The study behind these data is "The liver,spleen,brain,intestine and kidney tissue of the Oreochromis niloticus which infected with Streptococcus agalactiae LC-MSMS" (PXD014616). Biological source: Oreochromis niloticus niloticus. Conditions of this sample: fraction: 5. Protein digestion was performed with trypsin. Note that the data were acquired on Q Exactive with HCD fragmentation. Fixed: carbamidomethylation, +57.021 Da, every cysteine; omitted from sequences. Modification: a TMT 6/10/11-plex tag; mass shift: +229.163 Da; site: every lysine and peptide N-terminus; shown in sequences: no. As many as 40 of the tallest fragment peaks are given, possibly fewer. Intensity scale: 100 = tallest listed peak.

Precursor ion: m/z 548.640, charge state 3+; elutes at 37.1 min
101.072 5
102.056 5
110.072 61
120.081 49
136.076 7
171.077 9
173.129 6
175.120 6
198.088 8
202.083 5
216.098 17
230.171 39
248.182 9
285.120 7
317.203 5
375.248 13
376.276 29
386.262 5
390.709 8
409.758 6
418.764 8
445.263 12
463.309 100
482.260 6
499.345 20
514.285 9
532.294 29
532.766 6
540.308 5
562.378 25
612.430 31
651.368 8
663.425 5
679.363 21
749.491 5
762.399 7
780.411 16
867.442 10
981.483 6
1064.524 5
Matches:
  SQSFTSNTVSK	firm
Theoretical neutral mass: 1642.8932 Da
Intensity explained: 65%
Order not shown by the fragments: none
Fragment matches: 101.072 -> immonium Q, 120.081 -> immonium F, 198.088 -> internal QS-H2O, 202.083 -> internal SN, 216.098 -> internal QS, 230.171 -> tag ion, 317.203 -> b1+, 376.276 -> y1+, 445.263 -> b2+, 463.309 -> y2+, 514.285 -> b3-H2O+, 532.294 -> b3+, 562.378 -> y3+, 651.368 -> a4+, 663.425 -> y4+, 679.363 -> b4+, 762.399 -> b5-H2O+, 780.411 -> b5+, 867.442 -> b6+, 981.483 -> b7+, 1064.524 -> b8-H2O+